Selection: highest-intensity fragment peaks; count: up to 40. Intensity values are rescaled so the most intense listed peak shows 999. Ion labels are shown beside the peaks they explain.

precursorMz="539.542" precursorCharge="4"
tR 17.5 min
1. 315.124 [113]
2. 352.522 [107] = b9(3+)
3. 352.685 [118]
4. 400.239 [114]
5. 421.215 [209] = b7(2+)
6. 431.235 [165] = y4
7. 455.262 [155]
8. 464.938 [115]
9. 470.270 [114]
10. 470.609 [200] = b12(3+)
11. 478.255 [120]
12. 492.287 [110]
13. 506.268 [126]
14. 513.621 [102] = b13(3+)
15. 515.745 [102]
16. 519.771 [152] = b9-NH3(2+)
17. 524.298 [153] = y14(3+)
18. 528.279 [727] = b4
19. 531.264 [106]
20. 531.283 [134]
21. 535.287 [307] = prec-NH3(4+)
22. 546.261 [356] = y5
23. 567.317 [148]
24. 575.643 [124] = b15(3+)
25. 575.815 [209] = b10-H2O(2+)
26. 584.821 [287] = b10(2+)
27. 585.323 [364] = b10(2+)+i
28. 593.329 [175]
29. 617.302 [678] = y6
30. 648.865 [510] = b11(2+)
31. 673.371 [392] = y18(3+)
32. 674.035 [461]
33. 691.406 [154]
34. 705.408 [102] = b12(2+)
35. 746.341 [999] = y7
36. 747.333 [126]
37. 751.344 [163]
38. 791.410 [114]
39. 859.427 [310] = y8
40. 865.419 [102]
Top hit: HHRPGQQITLKIEADQGAR
Estimated probability: 99%
Also possible: nothing close
Modified residues: none
Intensity explained: 69%
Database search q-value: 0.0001
Species: Bos taurus
Neutral mass: 2154.139 Da

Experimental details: The sample is from Bos taurus. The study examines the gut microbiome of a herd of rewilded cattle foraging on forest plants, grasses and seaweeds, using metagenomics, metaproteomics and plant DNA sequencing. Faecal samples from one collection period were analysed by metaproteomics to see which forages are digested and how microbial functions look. Conditions of this sample: material: feces; setting: rewilded free-ranging herd, forest and coastal foraging; extract: microbial cell protein, in-gel tryptic digest. For digestion, trypsin was used. Acquisition was done on timsTOF Pro.